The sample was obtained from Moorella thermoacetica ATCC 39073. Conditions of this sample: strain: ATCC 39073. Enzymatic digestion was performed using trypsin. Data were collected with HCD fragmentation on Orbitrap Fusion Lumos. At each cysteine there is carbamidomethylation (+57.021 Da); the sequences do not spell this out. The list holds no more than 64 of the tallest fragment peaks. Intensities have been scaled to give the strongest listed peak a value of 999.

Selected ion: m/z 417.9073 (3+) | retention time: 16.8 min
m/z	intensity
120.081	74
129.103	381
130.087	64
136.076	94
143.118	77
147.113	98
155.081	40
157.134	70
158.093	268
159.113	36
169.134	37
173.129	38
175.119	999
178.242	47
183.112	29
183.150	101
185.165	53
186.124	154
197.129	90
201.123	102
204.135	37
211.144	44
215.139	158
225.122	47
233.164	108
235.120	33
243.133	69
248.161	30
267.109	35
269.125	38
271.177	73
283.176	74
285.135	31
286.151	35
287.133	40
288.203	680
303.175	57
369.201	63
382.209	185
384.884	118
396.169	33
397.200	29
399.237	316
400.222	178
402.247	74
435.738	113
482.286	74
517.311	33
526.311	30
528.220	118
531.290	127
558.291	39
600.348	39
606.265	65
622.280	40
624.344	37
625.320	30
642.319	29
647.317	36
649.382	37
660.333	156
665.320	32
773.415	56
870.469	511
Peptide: VPGKPIEEVQR
Confidence: almost certain, 99%
Intensity explained: 39% | Bond coverage: 9 of 10 | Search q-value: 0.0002
Peak annotations:
| m/z | ion |
|---|---|
| 158.093 | y1-NH3 |
| 169.134 | a2 |
| 175.119 | y1 |
| 183.112 | b4-NH3²⁺ |
| 197.129 | b2 |
| 283.176 | internal-PGK |
| 286.151 | y2-NH3 |
| 303.175 | y2 |
| 384.884 | y10³⁺ |
| 402.247 | y3 |
| 435.738 | y7²⁺ |
| 531.290 | y4 |
| 642.319 | y5-H2O |
| 660.333 | y5 |
| 773.415 | y6 |
| 870.469 | y7 |